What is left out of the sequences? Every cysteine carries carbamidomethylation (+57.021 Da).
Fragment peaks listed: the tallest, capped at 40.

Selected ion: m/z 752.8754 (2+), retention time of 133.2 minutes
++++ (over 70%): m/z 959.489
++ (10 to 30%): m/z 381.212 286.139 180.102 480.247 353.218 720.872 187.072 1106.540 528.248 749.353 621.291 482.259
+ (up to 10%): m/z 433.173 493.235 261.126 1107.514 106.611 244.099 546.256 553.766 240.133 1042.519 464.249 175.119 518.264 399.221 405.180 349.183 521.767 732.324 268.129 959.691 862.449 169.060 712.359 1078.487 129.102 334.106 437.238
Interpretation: EGVLM[Oxidation]PLQQGSSSR (almost certain)
Modified residues: oxidation on M5
Molecular formula: C61H105N19O23S
Error: +0.7 ppm
Bonds covered: 9 of 13
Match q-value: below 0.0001
Fragment ions:
ion	m/z
y9	959.489
b4-H2O	381.212
b3	286.139
y9²⁺	480.247
parent-CH4SO²⁺	720.872
b2	187.072
b5-H2O	528.248
y7	749.353
y6	621.291
b5-CH4SO	482.259
y5	493.235
internal-LM[Oxidation]	261.126
b5	546.256
y10²⁺	553.766
y10-CH4SO	1042.519
y1	175.119
a5	518.264
b4	399.221
y3	349.183
y10-CH4SO²⁺	521.767
y7-NH3	732.324
b3-H2O	268.129
b2-H2O	169.060

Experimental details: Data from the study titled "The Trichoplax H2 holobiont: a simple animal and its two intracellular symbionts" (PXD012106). The biological material was derived from Trichoplax sp. H2. Metaproteomics of whole Trichoplax H2 animals hosting two intracellular bacterial symbionts. Pooled samples of 10 or 30 individuals were analysed to characterise symbiont physiology. No experimental contrast between conditions is designed. Recorded for this sample: material: whole animals. Proteins were proteolysed with trypsin. Mass spectrometer Q Exactive, fragmentation HCD.